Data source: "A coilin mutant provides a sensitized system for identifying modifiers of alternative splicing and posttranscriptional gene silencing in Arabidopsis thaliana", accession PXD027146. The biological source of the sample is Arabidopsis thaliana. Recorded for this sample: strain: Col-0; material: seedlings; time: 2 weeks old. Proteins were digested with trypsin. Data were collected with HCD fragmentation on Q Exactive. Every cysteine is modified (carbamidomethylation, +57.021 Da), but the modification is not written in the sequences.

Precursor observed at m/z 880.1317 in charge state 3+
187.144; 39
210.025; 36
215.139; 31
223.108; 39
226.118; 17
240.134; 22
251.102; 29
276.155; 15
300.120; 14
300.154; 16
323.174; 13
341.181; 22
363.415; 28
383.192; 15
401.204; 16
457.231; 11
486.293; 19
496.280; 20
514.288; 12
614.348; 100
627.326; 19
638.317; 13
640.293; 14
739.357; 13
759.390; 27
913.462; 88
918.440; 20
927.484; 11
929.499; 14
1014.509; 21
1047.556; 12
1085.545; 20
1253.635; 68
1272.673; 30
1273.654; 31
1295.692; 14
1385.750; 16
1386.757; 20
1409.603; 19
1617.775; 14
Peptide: TLEGLIAESKTEIPAATPSDPQLKE - fairly high, 90%
Chemical formula: C115H192N28O42
Monoisotopic mass: 2637.3749 Da
Backbone bonds with an ion: 10 of 24
Protein: Probable NADH dehydrogenase [ubiquinone] 1 alpha subcomplex subunit 5, mitochondrial (At5g52840, Q9FLX7)
Residues: 145-169
Protein's organism: Arabidopsis thaliana
Observed mass: 2637.373 Da
Stretches of unproven order: T1-L2, E3-G4, I6-E12, P14-A15, P18-D20, P21-L23, K24-E25
Annotated peaks:
- 187.14: a2
- 215.14: b2
- 226.12: PQ internal
- 240.13: PAA internal
- 276.16: y2
- 300.12: PSD internal
- 300.15: LEG internal
- 341.18: PAAT internal
- 383.19: b4-H2O
- 401.20: b4
- 457.23: y8++
- 486.29: a5
- 496.28: b5-H2O
- 514.29: b5
- 614.35: y5
- 627.33: y12++
- 638.32: PSDPQL internal
- 913.46: y8
- 1014.51: y9
- 1085.55: y10
- 1253.64: y12
- 1272.67: b12
- 1385.75: b13
- 1386.76: b13 isotope